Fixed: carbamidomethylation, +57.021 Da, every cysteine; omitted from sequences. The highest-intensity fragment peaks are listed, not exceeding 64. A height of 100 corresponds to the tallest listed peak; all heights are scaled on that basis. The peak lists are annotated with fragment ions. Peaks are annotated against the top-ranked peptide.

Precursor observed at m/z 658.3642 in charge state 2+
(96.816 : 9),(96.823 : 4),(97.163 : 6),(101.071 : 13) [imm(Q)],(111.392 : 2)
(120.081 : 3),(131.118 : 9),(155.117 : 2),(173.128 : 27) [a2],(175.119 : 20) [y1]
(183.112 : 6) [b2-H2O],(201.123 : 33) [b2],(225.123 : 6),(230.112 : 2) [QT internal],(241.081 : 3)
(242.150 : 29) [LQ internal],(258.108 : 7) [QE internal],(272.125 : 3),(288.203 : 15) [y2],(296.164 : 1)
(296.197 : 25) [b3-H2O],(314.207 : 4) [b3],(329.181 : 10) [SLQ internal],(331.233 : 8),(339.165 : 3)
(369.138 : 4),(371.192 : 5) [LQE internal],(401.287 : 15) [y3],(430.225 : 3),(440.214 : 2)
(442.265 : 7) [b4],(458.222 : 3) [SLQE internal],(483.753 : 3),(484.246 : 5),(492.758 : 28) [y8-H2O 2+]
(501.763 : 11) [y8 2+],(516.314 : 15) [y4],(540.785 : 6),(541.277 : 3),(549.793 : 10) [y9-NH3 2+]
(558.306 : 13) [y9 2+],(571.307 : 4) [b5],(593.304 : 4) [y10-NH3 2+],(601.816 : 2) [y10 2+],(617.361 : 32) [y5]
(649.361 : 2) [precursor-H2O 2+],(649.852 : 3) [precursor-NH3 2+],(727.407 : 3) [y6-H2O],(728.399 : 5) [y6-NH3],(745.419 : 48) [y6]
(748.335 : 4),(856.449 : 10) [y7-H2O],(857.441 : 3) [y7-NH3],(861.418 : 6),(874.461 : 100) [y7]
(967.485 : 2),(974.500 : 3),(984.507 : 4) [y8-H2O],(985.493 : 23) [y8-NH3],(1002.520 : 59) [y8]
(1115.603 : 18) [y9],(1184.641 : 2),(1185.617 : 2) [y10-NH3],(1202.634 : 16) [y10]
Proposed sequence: LSLQEQTDIIR
How sure: confident, 99%
Mods: none | Formula: C56H98N16O20 | Calculated monoisotopic mass: 1314.7143 Da | Explained intensity: 86% | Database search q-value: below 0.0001 | Residues whose order the peaks leave open: none

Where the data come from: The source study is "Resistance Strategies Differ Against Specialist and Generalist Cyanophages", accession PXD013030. Sample details: organism: Synechococcus; treatment: cyanophage infection. Peptides were generated by digestion with trypsin. Acquisition: HCD on Q Exactive.